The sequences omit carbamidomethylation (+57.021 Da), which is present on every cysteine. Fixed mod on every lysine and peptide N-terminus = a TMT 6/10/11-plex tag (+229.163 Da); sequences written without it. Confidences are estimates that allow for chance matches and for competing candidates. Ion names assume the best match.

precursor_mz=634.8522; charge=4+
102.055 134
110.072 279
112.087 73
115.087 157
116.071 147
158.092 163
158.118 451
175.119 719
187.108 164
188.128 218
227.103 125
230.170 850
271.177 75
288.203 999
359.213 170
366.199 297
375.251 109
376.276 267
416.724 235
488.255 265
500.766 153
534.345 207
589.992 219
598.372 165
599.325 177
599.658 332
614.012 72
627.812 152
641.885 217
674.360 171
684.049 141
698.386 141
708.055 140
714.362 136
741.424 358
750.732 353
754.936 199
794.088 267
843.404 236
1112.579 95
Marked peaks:
y1	175.119
y2	288.203
y7	741.424
y9^2+	598.372
y10^2+	641.885
y12^2+	754.936
b1	359.213
b2	488.255
b4^2+	366.199
b9^2+	627.812
b12^3+	599.325
b15^3+	674.360
y1-NH3	158.092
y2-NH3	271.177
b4-NH3	714.362
b5-NH3	843.404
int(EP)	227.103
imm E	102.055
imm R-NH3	112.087
whole tag	230.170
b12^3+ iso1	599.658
Shortlist: {"EESREPAPESPKPAGVEIR": "firm, 99%"}
PTMs: only the fixed ones | Formula: C104[13C]8H184N28[15N]2O36 | Calculated monoisotopic mass: 2535.3699 Da | Precursor mass error: +3.9 ppm | Bonds covered: 10 of 18 | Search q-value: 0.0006 | Protein: Dihydropyrimidinase-like 3 (Dpysl3, E9PWE8) | Location: 92-110 | Measured neutral mass: 2535.380 Da

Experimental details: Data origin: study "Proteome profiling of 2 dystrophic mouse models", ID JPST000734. Derived from Mus musculus. The sample: strain: C57BL/6 background; material: tibialis anterior muscle; health: mixed: healthy and Duchenne muscular dystrophy models; time: 80 weeks of age; multiplexed genotypes: wild type, mdx, mdx52 (3 mice each); fraction: IEF fraction 53. The digesting enzyme was trypsin. Mass spectrometer: Q Exactive. Fragmentation method: HCD.